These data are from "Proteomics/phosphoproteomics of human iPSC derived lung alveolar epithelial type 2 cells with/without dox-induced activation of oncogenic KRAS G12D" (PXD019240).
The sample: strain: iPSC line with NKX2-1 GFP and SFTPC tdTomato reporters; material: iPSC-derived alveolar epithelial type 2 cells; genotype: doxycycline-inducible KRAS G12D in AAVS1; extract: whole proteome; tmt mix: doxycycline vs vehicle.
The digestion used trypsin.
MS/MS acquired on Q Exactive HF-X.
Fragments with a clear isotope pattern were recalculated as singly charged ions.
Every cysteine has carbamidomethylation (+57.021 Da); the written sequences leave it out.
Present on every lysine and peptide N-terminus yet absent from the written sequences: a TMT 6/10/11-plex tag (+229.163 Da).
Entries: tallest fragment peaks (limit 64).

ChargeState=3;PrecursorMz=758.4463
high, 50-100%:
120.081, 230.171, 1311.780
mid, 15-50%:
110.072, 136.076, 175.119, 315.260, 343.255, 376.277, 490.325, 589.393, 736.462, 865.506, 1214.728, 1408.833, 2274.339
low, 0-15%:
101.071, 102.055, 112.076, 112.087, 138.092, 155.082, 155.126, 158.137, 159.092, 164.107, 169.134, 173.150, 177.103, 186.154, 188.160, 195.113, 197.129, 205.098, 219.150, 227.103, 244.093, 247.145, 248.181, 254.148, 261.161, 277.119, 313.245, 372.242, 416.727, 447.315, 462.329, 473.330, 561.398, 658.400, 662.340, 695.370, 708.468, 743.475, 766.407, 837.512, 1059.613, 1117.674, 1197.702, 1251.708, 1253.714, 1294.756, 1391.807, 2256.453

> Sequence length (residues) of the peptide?
16 residues in total.

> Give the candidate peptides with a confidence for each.
IFVFEPPPGVKANMLR
Confidence: secure

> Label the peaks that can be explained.
| m/z | ion |
|---|---|
| 175.119 | y1 |
| 1117.674 | y8 |
| 1214.728 | y9 |
| 1311.780 | y10 |
| 1408.833 | y11 |
| 343.255 | b1 |
| 490.325 | b2 |
| 589.393 | b3 |
| 736.462 | b4 |
| 865.506 | b5 |
| 1059.613 | b7 |
| 1197.702 | y9-NH3 |
| 1391.807 | y11-NH3 |
| 315.260 | a1 |
| 462.329 | a2 |
| 561.398 | a3 |
| 708.468 | a4 |
| 837.512 | a5 |
| 155.082 | internal PG |
| 195.113 | internal PP |
| 219.150 | internal FV-CO |
| 227.103 | internal EP |
| 247.145 | internal FV |
| 254.148 | internal PGV |
| 277.119 | internal FE |
| 102.055 | imm(E) |
| 112.087 | imm(R-NH3) |
| 120.081 | imm(F) |
| 230.171 | cleaved tag |

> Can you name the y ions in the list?
y1, y8, y9, y10 and y11.

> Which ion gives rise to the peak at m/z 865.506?
m/z 865.506 represents b5, namely the first 5 residues (IFVFE), charge 1+.